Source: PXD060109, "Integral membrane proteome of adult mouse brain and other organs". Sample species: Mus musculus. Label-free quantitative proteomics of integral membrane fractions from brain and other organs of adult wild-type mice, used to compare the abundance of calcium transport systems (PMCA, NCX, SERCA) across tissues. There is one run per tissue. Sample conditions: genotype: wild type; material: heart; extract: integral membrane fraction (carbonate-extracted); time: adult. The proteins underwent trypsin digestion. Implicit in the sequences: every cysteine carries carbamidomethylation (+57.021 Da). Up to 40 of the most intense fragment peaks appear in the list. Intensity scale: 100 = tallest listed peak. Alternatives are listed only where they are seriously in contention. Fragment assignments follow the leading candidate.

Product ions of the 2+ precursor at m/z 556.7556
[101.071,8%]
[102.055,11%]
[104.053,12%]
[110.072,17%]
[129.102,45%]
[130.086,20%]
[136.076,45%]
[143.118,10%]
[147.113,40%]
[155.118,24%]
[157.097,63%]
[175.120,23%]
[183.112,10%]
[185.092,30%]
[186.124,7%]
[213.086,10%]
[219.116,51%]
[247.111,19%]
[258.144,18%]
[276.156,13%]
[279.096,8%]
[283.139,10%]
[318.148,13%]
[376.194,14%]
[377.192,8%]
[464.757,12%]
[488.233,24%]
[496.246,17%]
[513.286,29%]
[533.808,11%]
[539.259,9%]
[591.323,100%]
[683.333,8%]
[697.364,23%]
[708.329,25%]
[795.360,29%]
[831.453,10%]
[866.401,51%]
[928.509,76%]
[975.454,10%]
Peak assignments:
| m/z | ion |
|---|---|
| 175.12 | y_1 |
| 496.25 | y_4 |
| 708.33 | y_6 |
| 795.36 | y_7 |
| 866.40 | y_8 |
| 247.11 | b_2 |
| 318.15 | b_3 |
| 183.11 | b_2-CH4SO |
| 219.12 | a_2 |
| 258.14 | internal VAS |
| 104.05 | immonium M |
| 136.08 | immonium Y |
Best hit: M[Oxidation]VASPDSYAR (prob. 99%)
Modifications: oxidation on M1
Error: -0.1 ppm
Explained intensity: 32%
Backbone bonds with an ion: 5 of 9
Species: Mus musculus
Neutral mass: 1111.497 Da
Order not fixed by the main ion series: M1-V2, P5-D6, S7-A9